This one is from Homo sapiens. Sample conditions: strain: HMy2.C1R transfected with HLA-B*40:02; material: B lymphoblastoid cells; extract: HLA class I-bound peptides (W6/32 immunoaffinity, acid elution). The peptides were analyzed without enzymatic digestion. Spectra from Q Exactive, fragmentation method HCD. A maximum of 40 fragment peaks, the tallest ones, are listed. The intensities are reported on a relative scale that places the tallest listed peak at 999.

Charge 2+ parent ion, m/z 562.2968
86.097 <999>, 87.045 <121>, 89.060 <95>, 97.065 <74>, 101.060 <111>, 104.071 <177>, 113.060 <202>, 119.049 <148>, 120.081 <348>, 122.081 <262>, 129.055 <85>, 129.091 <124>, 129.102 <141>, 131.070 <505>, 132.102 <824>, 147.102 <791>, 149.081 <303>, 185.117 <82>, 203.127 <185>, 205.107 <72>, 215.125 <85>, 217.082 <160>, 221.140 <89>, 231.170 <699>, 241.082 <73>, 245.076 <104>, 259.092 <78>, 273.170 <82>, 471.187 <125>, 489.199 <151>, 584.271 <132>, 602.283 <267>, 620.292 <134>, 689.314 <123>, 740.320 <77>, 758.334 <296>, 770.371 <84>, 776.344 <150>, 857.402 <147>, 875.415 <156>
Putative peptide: EEFTLSSVVL
Confidence in the match: probable, 90%
Not ruled out: none in contention
Elemental formula: C51H82N10O18
Monoisotopic mass: 1122.5809 Da
Precursor error: -1.6 ppm
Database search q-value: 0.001
Source protein: Nucleolar protein 11 (NOL11, Q9H8H0)
Residues whose order the peaks leave open: F3-L5, S6-V8
Assigned peaks: 86.097 = Imm-L/I, 132.102 = y1, 231.170 = y2, 120.081 = Imm-F, 602.283 = b5-H2O, 875.415 = b8-H2O, 489.199 = b4-H2O, 776.344 = b7-H2O, 620.292 = b5, 689.314 = b6-H2O, 259.092 = b2, 241.082 = b2-H2O